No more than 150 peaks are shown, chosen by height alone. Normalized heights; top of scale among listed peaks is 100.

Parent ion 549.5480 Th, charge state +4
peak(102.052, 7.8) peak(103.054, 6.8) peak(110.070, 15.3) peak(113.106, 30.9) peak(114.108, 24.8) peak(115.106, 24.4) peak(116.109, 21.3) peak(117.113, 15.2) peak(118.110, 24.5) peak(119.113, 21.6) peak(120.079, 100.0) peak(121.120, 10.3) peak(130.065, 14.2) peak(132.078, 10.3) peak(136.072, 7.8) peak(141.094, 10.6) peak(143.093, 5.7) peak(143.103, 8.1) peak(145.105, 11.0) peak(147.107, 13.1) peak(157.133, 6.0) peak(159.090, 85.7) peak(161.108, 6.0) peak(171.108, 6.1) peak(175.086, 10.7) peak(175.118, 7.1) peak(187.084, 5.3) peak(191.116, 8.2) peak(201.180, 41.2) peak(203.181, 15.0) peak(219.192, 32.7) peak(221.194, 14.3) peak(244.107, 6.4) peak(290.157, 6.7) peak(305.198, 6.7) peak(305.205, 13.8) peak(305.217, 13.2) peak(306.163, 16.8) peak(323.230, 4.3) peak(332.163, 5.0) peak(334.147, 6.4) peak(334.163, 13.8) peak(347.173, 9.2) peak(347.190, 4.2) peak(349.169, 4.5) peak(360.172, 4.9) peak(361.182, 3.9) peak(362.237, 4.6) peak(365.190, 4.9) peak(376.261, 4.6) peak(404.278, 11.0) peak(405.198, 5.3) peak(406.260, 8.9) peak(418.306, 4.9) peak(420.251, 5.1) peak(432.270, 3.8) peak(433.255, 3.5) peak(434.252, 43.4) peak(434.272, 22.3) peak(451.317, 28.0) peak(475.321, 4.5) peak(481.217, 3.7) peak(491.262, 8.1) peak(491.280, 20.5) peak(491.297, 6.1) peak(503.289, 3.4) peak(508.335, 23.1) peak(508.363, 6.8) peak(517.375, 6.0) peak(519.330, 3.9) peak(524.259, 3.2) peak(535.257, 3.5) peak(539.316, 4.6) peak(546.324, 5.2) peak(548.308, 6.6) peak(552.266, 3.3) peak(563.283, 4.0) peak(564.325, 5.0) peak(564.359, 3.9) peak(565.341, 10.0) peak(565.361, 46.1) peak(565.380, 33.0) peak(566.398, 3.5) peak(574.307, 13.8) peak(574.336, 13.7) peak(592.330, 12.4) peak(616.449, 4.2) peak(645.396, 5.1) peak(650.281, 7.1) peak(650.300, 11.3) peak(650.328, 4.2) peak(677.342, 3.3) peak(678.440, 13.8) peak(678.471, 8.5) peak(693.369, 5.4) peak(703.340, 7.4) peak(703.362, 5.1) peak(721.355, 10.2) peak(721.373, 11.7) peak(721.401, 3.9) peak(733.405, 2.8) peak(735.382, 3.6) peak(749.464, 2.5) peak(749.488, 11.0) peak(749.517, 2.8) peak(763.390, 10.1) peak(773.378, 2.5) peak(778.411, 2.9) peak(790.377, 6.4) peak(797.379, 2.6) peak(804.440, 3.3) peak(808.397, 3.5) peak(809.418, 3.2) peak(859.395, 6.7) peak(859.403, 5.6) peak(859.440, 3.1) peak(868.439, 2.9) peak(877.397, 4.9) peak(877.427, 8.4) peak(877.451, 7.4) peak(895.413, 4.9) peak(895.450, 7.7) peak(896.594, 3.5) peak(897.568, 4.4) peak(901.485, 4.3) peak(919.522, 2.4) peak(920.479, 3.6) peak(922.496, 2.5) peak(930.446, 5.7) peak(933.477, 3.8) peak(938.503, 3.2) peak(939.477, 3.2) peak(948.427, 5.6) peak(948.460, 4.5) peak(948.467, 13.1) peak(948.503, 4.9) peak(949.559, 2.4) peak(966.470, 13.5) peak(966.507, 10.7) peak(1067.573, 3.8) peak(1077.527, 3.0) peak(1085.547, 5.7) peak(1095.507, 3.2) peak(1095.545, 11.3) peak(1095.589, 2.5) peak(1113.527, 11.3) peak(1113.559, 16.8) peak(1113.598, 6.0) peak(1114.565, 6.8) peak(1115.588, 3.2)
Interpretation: [+304.2054]-EGTESSAFWFALGGK[+304.2054]
Certainty: high
Alternative assignments: n/a
Modified residues: an iTRAQ 8-plex tag on the N-terminus and an iTRAQ 8-plex tag on K15; Formula: C87[13C]14H151N23[15N]2O29; Measured neutral mass: 2194.163 Da
Fragment annotation: 113.11 (tag reporter); 114.11 (tag reporter); 115.11 (tag reporter); 116.11 (tag reporter); 117.11 (tag reporter); 118.11 (tag reporter); 119.11 (tag reporter); 121.12 (tag reporter); 159.09 (immonium W); 406.26 (a1); 434.25 (b1); 451.32 (y1); 491.28 (b2); 508.34 (y2); 564.33 (a3); 565.36 (y3); 574.31 (b3-H2O); 592.33 (b3); 678.44 (y4); 693.37 (a4); 703.36 (b4-H2O); 721.37 (b4); 749.49 (y5); 790.38 (b5-H2O); 808.40 (b5); 877.43 (b6-H2O); 895.41 (b6); 948.46 (b7-H2O); 966.47 (b7); 1085.55 (a8); 1095.55 (b8-H2O); 1113.53 (b8)

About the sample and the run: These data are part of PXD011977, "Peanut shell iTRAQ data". The specimen is from Arachis hypogaea. enzyme=trypsin. MS instrument: TripleTOF 5600.